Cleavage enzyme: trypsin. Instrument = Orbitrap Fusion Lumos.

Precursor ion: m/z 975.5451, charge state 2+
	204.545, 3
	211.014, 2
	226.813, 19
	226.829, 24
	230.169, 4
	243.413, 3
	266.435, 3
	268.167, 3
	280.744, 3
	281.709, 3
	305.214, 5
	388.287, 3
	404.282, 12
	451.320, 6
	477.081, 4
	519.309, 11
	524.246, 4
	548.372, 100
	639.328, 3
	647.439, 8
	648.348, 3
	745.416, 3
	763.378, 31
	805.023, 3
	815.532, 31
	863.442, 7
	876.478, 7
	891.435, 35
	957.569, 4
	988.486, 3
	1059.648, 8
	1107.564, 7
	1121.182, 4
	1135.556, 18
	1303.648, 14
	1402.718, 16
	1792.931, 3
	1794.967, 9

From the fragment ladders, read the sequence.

Since the precursor at m/z 975.5451 has charge 2+, its neutral mass is 1949.076 Da.

y series read C-terminus first; origin at water plus a proton (19.018):
y1 451.320: +432.302 = K(+304.21)
y2 548.372: +97.052 = P
y3 647.439: +99.067 = V
y5 815.532: +168.093 = a mass that would fit A + P
y7 1059.648: +244.116 = a mass that would fit F + P, or L/I + M
What remains between the final y ion and the whole peptide (MH+)? 890.43 = a gap of unknown composition

For the b series, read from the N-terminus and start from a proton (1.007):
b1 404.282: +403.275 = V with the terminal +304.21
b2 519.309: +115.027 = D
b3 648.348: +129.039 = E
b4 763.378: +115.030 = D
b5 891.435: +128.057 = Q
b6 988.486: +97.051 = P
b7 1135.556: +147.070 = F
b9 1303.648: +168.092 = a mass that would fit A + P
b10 1402.718: +99.070 = V
(MH+ - H2O) less the final b ion: 529.35 = a mass that would fit K(+304.21) + P

Sequence with mass gaps: [TMTpro]-VDEDQPF{168.092}VPK[TMTpro].

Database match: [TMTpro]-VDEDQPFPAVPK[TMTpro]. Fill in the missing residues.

168.092 = PA (calculated 168.090)
The peptide's calculated mass is 1949.076 Da.

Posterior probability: 99%
Labelled peaks:
m/z 548.37: y2
m/z 891.44: b5
m/z 815.53: y5
m/z 763.38: b4
m/z 1135.56: b7
m/z 1402.72: b10
m/z 1303.65: b9
m/z 404.28: b1
m/z 519.31: b2
m/z 1059.65: y7
m/z 647.44: y3
m/z 863.44: a5
m/z 1107.56: a7
m/z 451.32: y1
m/z 305.21: whole tag
m/z 268.17: internal PAV
m/z 988.49: b6
m/z 648.35: b3